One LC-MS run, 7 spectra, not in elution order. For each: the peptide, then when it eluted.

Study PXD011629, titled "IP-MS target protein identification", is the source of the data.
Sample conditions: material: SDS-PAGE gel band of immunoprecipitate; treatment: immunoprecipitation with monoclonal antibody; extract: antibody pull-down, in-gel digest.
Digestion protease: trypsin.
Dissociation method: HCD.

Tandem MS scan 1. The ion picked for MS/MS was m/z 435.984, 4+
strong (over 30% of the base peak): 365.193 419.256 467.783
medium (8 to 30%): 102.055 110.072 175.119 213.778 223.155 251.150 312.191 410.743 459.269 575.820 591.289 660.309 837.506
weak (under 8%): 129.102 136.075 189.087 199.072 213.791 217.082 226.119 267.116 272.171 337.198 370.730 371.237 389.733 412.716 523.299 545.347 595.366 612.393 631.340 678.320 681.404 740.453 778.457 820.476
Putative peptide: HIGGPESEPPQALRPR 99%
Fragment matches:
* 175.119 = y1
* 272.171 = y2
* 612.393 = y5
* 740.453 = y6
* 370.730 = y6++
* 837.506 = y7
* 419.256 = y7++
* 467.783 = y8++
* 312.191 = y8+++
* 575.820 = y10++
* 251.150 = b2
* 365.193 = b4
* 591.289 = b6
* 678.320 = b7
* 595.366 = y5-NH3
* 820.476 = y7-NH3
* 410.743 = y7-NH3++
* 459.269 = y8-NH3++
* 523.299 = y9-H2O++
* 631.340 = y11-H2O++
* 660.309 = b7-H2O
* 223.155 = a2
* 337.198 = a4
* 189.087 = internal ES-CO
* 199.072 = internal ES-H2O
* 217.082 = internal ES
* 226.119 = internal PQ
* 102.055 = E immonium
* 110.072 = H immonium
Elution time: 27.7 minutes

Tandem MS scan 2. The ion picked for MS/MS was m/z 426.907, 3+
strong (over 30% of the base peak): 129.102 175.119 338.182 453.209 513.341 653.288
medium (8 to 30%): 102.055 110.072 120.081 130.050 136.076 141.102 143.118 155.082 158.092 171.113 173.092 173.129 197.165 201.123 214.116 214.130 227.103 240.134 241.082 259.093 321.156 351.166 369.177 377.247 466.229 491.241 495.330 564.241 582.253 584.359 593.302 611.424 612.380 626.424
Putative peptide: KLLASIAEDYR 99%
Fragment matches:
* 175.119 = y1
* 338.182 = y2
* 453.209 = y3
* 582.253 = y4
* 653.288 = y5
* 513.341 = b5
* 626.424 = b6
* 158.092 = y1-NH3
* 321.156 = y2-NH3
* 564.241 = y4-H2O
* 495.330 = b5-H2O
* 173.129 = internal SI-CO
* 201.123 = internal SI
* 102.055 = E immonium
* 136.076 = Y immonium
Elution time: 38.4 minutes

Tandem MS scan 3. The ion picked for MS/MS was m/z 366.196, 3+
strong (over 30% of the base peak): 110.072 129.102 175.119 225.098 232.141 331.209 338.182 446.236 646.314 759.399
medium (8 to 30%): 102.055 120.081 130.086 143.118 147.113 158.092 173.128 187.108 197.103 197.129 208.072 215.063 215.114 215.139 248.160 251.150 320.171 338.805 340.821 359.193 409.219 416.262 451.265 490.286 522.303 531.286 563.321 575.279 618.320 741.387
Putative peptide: LSHIAEDVGR 99%
Fragment matches:
* 175.119 = y1
* 232.141 = y2
* 331.209 = y3
* 446.236 = y4
* 575.279 = y5
* 646.314 = y6
* 759.399 = y7
* 338.182 = b3
* 451.265 = b4
* 522.303 = b5
* 158.092 = y1-NH3
* 215.114 = y2-NH3
* 741.387 = y7-H2O
* 320.171 = b3-H2O
* 173.128 = a2
* 197.103 = internal SH-CO
* 225.098 = internal SH
* 251.150 = internal HI
* 409.219 = internal SHIA
* 102.055 = E immonium
* 110.072 = H immonium
Elution time: 24.4 minutes

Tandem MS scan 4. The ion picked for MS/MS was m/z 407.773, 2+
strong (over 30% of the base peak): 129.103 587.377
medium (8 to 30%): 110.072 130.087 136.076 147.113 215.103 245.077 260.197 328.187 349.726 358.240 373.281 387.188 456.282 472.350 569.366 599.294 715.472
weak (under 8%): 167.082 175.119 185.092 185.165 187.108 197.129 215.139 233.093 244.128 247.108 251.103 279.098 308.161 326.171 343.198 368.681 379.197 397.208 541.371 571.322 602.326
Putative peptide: VKDVLLK 99%
Fragment matches:
* 147.113 = y1
* 260.197 = y2
* 373.281 = y3
* 472.350 = y4
* 587.377 = y5
* 715.472 = y6
* 358.240 = y6++
* 343.198 = b3
* 129.103 = y1-H2O
* 130.087 = y1-NH3
* 569.366 = y5-H2O
* 349.726 = y6-NH3++
* 326.171 = b3-NH3
* 328.187 = internal DVL
* 456.282 = internal KDVL
Elution time: 27.0 minutes

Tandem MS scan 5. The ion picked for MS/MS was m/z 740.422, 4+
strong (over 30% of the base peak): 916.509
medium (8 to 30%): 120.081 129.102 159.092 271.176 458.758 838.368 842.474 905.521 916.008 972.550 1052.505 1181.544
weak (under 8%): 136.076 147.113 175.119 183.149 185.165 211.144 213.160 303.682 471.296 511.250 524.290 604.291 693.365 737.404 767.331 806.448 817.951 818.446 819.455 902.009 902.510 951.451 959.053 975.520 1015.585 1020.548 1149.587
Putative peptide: KGEHQILVDEKPVPIFLVPTENSIKK 99%
Fragment matches:
* 147.113 = y1
* 819.455 = y7
* 916.509 = y8
* 458.758 = y8++
* 1015.585 = y9
* 693.365 = b6
* 806.448 = b7
* 905.521 = b8
* 1020.548 = b9
* 1149.587 = b10
* 737.404 = b13++
* 524.290 = b14+++
* 842.474 = b15++
* 916.008 = b16++
* 972.550 = b17++
* 129.102 = y1-H2O
* 183.149 = internal PI-CO
* 185.165 = internal LV-CO
* 211.144 = internal PI
* 213.160 = internal LV
* 471.296 = internal PIFL
* 120.081 = F immonium
Elution time: 48.6 minutes

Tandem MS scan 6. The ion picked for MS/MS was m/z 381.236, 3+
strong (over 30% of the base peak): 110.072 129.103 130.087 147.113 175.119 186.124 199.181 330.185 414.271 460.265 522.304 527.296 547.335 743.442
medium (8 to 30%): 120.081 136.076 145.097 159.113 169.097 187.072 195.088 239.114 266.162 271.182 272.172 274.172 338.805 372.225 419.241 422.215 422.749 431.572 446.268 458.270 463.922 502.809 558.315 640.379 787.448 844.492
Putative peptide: LIATSNKPAVK 99%
Fragment matches:
* 147.113 = y1
* 159.113 = y3++
* 414.271 = y4
* 743.442 = y7
* 372.225 = y7++
* 844.492 = y8
* 422.749 = y8++
* 458.270 = y9++
* 129.103 = y1-H2O
* 130.087 = y1-NH3
* 199.181 = a2
Elution time: 22.7 minutes

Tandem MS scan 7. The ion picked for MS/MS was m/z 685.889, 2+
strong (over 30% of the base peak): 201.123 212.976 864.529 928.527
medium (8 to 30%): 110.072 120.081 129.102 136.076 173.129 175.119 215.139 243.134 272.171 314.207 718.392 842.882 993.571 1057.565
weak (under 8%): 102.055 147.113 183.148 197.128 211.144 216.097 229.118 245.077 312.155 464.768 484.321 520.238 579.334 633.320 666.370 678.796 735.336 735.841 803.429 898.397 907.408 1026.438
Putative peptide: SLIEPISM(ox)IVPR 99%
Fragment matches:
* 175.119 = y1
* 272.171 = y2
* 484.321 = y4
* 718.392 = y6
* 928.527 = y8
* 464.768 = y8++
* 1057.565 = y9
* 201.123 = b2
* 314.207 = b3
* 864.529 = y8-CH4SO
* 993.571 = y9-CH4SO
* 173.129 = a2
* 102.055 = E immonium
Elution time: 54.4 minutes